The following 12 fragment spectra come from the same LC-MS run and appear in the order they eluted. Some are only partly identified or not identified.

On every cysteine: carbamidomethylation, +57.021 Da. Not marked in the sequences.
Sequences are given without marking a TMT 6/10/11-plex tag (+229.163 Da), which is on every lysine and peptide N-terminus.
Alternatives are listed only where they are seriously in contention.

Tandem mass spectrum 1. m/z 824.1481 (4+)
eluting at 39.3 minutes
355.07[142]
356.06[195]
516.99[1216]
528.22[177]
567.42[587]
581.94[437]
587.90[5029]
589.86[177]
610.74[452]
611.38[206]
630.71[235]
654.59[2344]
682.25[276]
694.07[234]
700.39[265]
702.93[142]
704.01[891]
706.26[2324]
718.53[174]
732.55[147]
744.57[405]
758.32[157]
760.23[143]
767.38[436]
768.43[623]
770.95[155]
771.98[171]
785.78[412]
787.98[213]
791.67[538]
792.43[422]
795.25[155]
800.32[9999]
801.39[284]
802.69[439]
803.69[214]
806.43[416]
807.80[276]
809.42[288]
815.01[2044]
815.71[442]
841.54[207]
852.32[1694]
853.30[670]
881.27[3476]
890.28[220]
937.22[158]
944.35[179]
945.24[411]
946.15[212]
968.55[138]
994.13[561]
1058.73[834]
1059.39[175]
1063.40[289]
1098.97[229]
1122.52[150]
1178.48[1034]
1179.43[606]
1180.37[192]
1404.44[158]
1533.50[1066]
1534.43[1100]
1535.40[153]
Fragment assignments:
y5++	516.99
y6++	567.42
y8++	654.59
y9++	704.01
y10++	768.43
y12++	881.27
y12+++	587.90
y15++	1058.73
y16+++	744.57
y18+++	815.01
y20+++	890.28
b5	852.32
b7	1063.40
b8	1178.48
b11	1533.50
b15++	994.13
b3-H3PO4	528.22
b4-NH3 or y15+++	706.26
b5 isotope	853.30
b8 isotope	1179.43
b11 isotope	1534.43
Ranking:
#1 DNS[Phospho]PEPNDPEEPQEVSSTPSDKK (confidence 0.95)

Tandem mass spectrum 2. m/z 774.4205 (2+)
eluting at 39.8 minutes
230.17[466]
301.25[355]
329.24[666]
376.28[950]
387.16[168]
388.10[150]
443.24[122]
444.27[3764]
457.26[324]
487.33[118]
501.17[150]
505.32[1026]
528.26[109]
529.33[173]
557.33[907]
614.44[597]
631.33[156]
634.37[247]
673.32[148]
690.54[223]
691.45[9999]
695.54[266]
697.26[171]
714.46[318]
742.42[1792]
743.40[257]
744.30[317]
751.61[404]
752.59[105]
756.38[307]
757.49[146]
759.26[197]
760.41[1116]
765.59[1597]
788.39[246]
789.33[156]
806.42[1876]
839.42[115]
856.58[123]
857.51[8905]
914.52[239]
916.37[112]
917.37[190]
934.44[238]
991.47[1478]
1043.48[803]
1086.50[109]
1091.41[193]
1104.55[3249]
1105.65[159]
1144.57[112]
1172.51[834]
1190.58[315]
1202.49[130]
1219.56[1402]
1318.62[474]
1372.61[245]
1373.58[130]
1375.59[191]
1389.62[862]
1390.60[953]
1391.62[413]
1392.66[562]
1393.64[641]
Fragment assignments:
y1	376.28
y2	505.32
y3	634.37
y4	691.45
y5	806.42
y6	934.44
y7	991.47
y8	1104.55
y9	1219.56
b1	329.24
b2	444.27
b3	557.33
b4	614.44
b5	742.42
b6	857.51
b7	914.52
b8	1043.48
b9	1172.51
y5-H2O	788.39
b6-H2O	839.42
a1	301.25
a5	714.46
prec-H2O++	765.59
b5 isotope	743.40
y8 isotope	1105.65
Ranking:
#1 VDLGQN[Deamidated]GEEK (confidence 0.99)

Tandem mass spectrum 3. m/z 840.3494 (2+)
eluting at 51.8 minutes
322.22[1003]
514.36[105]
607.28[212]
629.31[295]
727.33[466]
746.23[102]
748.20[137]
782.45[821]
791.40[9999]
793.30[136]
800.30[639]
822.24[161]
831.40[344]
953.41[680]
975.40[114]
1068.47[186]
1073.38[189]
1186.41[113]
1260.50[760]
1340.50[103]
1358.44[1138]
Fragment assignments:
y2	322.22
y5	607.28
y8	953.41
y9	1068.47
b4	727.33
b7	1073.38
b8	1186.41
b10	1358.44
b3-H3PO4	514.36
b4-H3PO4	629.31
b7-H3PO4	975.40
b10-H3PO4	1260.50
b10-H2O	1340.50
prec-H3PO4++	791.40
prec-H2O++	831.40
Ranking:
#1 SQS[Phospho]DCGELGDFR (confidence 0.50)
#2 S[Phospho]QSDCGELGDFR (confidence 0.45)
The site of the modification is ambiguous.

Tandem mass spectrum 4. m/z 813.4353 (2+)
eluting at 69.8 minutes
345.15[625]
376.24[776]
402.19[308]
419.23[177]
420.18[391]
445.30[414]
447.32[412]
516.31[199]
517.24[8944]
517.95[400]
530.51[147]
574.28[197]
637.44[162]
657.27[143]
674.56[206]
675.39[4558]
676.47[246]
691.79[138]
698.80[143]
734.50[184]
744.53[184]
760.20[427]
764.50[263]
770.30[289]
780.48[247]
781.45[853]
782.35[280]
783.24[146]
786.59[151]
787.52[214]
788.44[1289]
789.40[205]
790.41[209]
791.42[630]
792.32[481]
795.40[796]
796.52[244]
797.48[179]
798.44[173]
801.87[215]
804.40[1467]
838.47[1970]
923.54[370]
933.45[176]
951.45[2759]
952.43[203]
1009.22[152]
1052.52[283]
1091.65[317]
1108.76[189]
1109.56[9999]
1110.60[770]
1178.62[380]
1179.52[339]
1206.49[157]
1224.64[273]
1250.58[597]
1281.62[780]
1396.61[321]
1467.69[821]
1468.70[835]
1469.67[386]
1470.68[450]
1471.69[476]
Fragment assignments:
y1	376.24
y2	447.32
y4	675.39
y5	838.47
y7	1052.52
y8	1109.56
y9	1224.64
y10	1281.62
b1	345.15
b2	402.19
b3	517.24
b4	574.28
b6	788.44
b9	1179.52
b10	1250.58
y8-H2O	1091.65
b6-H2O	770.30
a7	923.54
b7 or y6	951.45
prec-H2O++	804.40
y4 isotope	676.47
b6 isotope	789.40
y8 isotope	1110.60
Ranking:
#1 DGN[Deamidated]GTIYPMAK (confidence 0.90)

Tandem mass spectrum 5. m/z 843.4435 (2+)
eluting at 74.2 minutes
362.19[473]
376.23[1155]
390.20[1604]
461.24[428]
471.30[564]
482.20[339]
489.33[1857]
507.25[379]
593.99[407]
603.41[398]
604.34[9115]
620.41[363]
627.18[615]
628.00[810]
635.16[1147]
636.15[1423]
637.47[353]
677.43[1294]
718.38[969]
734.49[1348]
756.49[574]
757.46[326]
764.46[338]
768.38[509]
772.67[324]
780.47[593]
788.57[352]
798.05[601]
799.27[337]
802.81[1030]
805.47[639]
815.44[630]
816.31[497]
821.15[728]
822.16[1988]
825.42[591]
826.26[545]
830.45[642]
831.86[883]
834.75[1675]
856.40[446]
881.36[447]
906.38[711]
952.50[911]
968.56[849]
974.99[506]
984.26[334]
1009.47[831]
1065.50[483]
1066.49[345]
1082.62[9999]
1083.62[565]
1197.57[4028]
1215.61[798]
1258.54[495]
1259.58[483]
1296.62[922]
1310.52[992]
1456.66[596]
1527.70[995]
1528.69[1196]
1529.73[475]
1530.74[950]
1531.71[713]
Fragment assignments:
y1	376.23
y3	620.41
y4	677.43
y5	805.47
y6	968.56
y7	1082.62
y8	1197.57
y9	1296.62
b1	390.20
b3	604.34
b4	718.38
b5	881.36
b6	1009.47
b7	1066.49
b9	1310.52
y3-NH3	603.41
y7-NH3	1065.50
b2-H2O	471.30
a1	362.19
a2	461.24
y2 or b2	489.33
prec-H2O++	834.75
y7 isotope	1083.62
Ranking:
#1 CVN[Deamidated]NYQGMLK (confidence 0.95)

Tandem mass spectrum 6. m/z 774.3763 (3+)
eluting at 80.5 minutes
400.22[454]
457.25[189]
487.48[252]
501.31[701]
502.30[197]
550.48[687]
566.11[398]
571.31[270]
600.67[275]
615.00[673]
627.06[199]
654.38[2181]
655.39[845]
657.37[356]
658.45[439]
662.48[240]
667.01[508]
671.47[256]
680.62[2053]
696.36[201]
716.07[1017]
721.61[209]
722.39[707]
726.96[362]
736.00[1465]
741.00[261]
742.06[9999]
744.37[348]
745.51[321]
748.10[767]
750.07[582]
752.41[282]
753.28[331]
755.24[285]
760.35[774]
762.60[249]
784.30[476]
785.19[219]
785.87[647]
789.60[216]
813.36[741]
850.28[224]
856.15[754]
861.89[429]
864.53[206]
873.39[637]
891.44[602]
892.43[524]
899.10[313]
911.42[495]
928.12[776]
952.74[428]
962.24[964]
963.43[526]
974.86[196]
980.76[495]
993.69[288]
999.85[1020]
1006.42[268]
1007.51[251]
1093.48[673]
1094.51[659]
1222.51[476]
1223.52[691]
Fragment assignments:
y3	400.22
y6	657.37
y7	744.37
y8	891.44
y9	1006.42
y10	1093.48
y11	1222.51
y12++	680.62
b3	457.25
b4	571.31
b5	752.41
b7	962.24
b10++	658.45
b11++	716.07
y8-H2O	873.39
b5-H3PO4	654.38
b7-H3PO4	864.53
b11-H3PO4++	667.01
prec-H3PO4+++	742.06
b5-H3PO4 isotope	655.39
b7 isotope	963.43
Ranking:
#1 GGLNT[Phospho]PLHESDFSGVTPQR (confidence 0.98)

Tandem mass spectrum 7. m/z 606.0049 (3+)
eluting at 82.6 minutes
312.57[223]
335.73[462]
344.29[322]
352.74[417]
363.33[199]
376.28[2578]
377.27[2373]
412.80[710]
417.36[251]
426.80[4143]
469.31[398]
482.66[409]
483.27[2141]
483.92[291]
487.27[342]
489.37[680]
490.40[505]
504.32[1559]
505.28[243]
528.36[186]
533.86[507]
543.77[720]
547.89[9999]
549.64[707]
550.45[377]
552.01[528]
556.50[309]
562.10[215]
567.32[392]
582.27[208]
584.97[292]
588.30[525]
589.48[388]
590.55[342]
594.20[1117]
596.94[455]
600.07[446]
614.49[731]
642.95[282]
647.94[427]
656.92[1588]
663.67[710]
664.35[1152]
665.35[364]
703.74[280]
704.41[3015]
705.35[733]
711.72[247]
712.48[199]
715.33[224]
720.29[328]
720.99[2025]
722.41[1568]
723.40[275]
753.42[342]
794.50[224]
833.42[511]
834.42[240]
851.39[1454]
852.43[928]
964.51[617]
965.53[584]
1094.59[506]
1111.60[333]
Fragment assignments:
y1	376.28
y2	504.32
y3	722.41
y4	851.39
y5	964.51
y7++	596.94
b3	567.32
b5	753.42
b6++	426.80
b8	1094.59
b8++	547.89
b9++	656.92
b10++	720.99
y2-NH3	487.27
y3-H2O	704.41
y4-H2O	833.42
b7++ or y5++	483.27
y2 isotope	505.28
y3 isotope	723.40
Ranking:
#1 ISHGEVLEW[Dioxidation]QK (confidence 0.90)

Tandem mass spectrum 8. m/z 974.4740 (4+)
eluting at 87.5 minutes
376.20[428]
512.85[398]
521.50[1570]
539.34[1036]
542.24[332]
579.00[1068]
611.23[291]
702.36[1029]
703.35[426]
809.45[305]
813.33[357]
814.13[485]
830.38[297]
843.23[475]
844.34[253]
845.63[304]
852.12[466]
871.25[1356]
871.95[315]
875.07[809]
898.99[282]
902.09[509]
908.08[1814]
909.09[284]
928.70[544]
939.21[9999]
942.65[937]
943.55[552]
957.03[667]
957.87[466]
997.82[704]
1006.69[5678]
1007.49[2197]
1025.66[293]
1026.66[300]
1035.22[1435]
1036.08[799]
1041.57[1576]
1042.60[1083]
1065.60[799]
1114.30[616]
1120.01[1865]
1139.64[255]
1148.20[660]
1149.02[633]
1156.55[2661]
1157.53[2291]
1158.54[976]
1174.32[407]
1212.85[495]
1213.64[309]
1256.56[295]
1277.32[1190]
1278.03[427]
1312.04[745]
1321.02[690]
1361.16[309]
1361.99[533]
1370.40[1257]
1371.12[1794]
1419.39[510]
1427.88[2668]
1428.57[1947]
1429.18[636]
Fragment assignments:
y1	376.20
y2	539.34
y3	702.36
y4	830.38
y6	1041.57
y7	1156.55
y7++	579.00
y14++	942.65
b15++	871.25
b16++	928.70
b17++	957.03
b18++	1006.69
b19++	1035.22
b21++	1148.20
b22++	1212.85
b23++	1277.32
b25++	1370.40
b26++	1427.88
y6++ or y2-H2O	521.50
y3 isotope	703.35
y6 isotope	1042.60
y7 isotope	1157.53
Ranking:
#1 QLSQATAAATNHTTDN[Deamidated]GVGPEEESVDPNQYYK (confidence 0.50)
#2 QLSQATAAATN[Deamidated]HTTDNGVGPEEESVDPNQYYK (confidence 0.25)
#3 Q[Deamidated]LSQATAAATNHTTDNGVGPEEESVDPNQYYK (confidence 0.20)
The site of the modification is ambiguous.

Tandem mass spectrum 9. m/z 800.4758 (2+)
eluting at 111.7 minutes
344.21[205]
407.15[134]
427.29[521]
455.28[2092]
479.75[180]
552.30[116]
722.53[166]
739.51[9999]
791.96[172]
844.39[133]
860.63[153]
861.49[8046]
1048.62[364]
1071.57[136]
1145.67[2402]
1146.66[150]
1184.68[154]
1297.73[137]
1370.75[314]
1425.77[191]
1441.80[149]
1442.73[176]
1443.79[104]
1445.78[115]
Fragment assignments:
y6	739.51
y9	1048.62
y10	1145.67
b2	455.28
b3	552.30
b6	861.49
b8	1071.57
b9	1184.68
b10	1297.73
b6-NH3	844.39
a2	427.29
y10 isotope	1146.66
Ranking:
#1 PQPPPDPLLLQR (confidence 0.99)

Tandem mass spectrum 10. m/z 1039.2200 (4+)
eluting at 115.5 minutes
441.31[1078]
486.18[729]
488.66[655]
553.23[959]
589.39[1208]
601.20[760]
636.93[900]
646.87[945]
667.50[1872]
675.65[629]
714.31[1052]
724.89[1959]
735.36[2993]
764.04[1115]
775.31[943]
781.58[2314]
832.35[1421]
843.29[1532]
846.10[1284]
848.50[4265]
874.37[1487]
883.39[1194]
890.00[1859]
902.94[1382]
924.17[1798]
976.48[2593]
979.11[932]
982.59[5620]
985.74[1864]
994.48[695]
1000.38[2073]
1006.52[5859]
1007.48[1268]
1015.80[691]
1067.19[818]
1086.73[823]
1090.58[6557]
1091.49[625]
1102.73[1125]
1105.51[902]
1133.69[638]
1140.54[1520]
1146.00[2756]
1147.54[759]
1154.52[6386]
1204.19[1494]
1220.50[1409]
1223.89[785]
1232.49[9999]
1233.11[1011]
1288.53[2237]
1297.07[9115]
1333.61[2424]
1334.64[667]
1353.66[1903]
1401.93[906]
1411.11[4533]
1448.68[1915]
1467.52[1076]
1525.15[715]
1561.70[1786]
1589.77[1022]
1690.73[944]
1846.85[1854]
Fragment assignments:
y10++	589.39
y11++	646.87
y14++	775.31
y15++	832.35
y16++	890.00
y18++	982.59
y21++	1154.52
y22++	1204.19
y23++	1232.49
y24++	1297.07
y25++	1353.66
y25+++	902.94
y26++	1411.11
y27++	1467.52
y28++	1525.15
y29++	1589.77
y31+++	1140.54
b5	735.36
b6	848.50
b7	976.48
b7++	488.66
b8	1105.51
b8++	553.23
b9	1220.50
b10	1333.61
b10++	667.50
b11	1448.68
b11++	724.89
b12++	781.58
b13	1690.73
b13++	846.10
b14++	874.37
b15	1846.85
b15++	924.17
b3-H3PO4	441.31
y27+++ or b16-H2O++	979.11
y9 or y20++	1090.58
y24-NH3++ or y24-H2O++	1288.53
b10 isotope	1334.64
Ranking:
#1 AAS[Phospho]PVLQEDIDIEGVQSEGQDNGAEDSGDTEDELRR (confidence 0.95)

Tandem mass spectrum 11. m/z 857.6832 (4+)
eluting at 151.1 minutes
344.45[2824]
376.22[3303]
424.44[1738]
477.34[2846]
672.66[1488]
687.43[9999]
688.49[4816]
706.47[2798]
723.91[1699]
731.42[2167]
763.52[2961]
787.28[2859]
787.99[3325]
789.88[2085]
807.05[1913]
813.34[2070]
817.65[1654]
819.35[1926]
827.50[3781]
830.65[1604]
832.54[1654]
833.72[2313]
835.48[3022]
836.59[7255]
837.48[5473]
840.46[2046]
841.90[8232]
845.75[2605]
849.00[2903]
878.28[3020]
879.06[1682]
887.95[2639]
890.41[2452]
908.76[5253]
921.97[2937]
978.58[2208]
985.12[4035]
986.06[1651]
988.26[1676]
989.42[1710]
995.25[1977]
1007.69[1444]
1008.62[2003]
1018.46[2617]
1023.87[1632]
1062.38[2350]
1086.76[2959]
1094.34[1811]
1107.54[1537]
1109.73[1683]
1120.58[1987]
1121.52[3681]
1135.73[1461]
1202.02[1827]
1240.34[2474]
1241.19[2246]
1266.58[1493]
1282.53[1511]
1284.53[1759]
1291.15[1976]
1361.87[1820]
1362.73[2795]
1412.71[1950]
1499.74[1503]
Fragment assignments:
y1	376.22
y2	477.34
y4	687.43
y4++	344.45
y5++	424.44
y11++	763.52
y12++	827.50
y13++	878.28
y22++	1362.73
b6	832.54
b8	988.26
b13++	787.28
b14++	836.59
b17++	995.25
b19++	1109.73
b21++	1240.34
y4 isotope	688.49
Ranking:
#1 EADGTEGVDEDIIVTQSQTNFTCPITK picked at isotope +1 (confidence 0.90)

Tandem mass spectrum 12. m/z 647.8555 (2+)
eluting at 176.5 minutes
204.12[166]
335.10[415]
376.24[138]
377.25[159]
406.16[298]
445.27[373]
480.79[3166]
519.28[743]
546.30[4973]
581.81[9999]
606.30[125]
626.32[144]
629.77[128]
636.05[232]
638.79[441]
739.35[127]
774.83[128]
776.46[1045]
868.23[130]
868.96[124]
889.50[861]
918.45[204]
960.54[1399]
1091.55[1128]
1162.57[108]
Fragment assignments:
y2	204.12
y3	335.10
y4	406.16
y5	519.28
y10	918.45
b1	377.25
b4	606.30
b6	776.46
b7	889.50
b8	960.54
b9	1091.55
b10	1162.57
prec-H2O++	638.79
Ranking:
#1 FTGAGILAMAN (confidence 0.99)
Cleavage: one end was not made by the enzyme

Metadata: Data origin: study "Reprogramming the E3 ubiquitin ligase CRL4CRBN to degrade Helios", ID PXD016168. This one is from Homo sapiens. Enzymatic digestion was performed using trypsin. Note that the data were acquired on Orbitrap Fusion Lumos with CID fragmentation. The fragment scans are low resolution (about ±0.5 m/z).